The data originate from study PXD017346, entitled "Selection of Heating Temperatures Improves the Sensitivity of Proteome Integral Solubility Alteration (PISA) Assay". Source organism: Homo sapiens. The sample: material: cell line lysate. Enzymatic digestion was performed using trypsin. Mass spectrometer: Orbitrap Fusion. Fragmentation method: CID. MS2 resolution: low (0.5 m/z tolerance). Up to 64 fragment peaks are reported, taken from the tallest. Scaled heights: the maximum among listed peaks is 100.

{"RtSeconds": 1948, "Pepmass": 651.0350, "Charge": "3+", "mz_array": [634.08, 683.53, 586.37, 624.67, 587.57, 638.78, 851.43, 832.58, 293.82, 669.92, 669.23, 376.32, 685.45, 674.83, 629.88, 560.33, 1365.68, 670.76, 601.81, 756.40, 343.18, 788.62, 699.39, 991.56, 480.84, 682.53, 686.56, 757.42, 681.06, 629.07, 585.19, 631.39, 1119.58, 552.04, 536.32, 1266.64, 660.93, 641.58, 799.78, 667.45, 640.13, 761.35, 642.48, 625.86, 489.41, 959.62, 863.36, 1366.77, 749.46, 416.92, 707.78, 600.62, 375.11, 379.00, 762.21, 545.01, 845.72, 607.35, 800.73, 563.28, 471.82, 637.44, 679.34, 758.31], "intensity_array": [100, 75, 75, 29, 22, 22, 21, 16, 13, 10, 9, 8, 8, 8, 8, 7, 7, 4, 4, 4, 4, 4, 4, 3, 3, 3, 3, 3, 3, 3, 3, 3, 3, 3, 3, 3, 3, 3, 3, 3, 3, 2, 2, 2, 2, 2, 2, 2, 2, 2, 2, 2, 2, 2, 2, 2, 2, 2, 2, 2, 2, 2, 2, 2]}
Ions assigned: y1 = 376.32, y2 = 489.41, y3 = 586.37, y3²⁺ = 293.82, y4 = 685.45, y5 = 832.58, y6²⁺ = 480.84, y8²⁺ = 601.81, b4 = 749.46, b5 = 863.36, b6 = 991.56, b7 = 1119.58, b7²⁺ = 560.33, b8 = 1266.64, b8²⁺ = 634.08, b9 = 1365.68, b9²⁺ = 683.53, b11²⁺ = 788.62, y4-H2O = 667.45, b8-H2O²⁺ = 624.67, y4 iso1 = 686.56, b9 iso1 = 1366.77
What it could be:
1. (+229.16)-LGYWNQQM(+15.99)VPIK(+229.16) - very high, 99%
Mods: a TMT 6/10/11-plex tag on the N-terminus, oxidation on M8 and a TMT 6/10/11-plex tag on K12
Monoisotopic mass: 1950.0803 Da
Intensity explained: 67%
Bond coverage: 8 of 11
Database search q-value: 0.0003
Protein match: Transcription elongation factor SPT5 (SUPT5H, O00267)
Observed mass: 1950.083 Da
Order not fixed by the main ion series: L1-W4